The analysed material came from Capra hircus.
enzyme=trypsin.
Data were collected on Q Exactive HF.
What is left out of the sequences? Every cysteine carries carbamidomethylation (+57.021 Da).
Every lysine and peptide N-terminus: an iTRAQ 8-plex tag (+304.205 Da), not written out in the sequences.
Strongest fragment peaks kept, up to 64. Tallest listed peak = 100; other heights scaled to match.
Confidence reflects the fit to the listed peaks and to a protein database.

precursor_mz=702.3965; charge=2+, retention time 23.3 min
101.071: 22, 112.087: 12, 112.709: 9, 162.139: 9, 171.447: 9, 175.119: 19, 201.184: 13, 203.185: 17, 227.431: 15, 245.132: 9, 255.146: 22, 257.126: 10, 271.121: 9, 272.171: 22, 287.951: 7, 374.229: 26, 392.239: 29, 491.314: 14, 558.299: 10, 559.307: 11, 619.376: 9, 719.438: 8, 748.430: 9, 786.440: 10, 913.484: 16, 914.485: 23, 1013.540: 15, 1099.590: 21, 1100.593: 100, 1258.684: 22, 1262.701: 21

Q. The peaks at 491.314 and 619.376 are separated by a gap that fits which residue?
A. The separation is 128.062, consistent with glutamine (Q) at residue mass 128.059.

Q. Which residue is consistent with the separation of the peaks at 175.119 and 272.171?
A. Here the gap is 97.052, a match for proline (P) with its residue mass of 97.053.

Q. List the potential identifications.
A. SVQQVGTQPR
Confidence: almost certain

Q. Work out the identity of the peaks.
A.
  101.07 immonium Q
  112.09 immonium R-NH3
  175.12 y1+
  255.15 y2-NH3+
  272.17 y2+
  392.24 b1+
  491.31 b2+
  558.30 y5+
  619.38 b3+
  913.48 y8+

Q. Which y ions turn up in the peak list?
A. y1, y2, y5 and y8.

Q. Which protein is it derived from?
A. Tectonin beta-propeller repeat containing 2 (A0A8C2PK11), residues 305 to 314; the same sequence is also encoded elsewhere (other genes: 8).

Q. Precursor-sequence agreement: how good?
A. The m/z calculates to 702.3990, so the error is -3.6 ppm.

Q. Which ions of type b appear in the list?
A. b1, b2 and b3.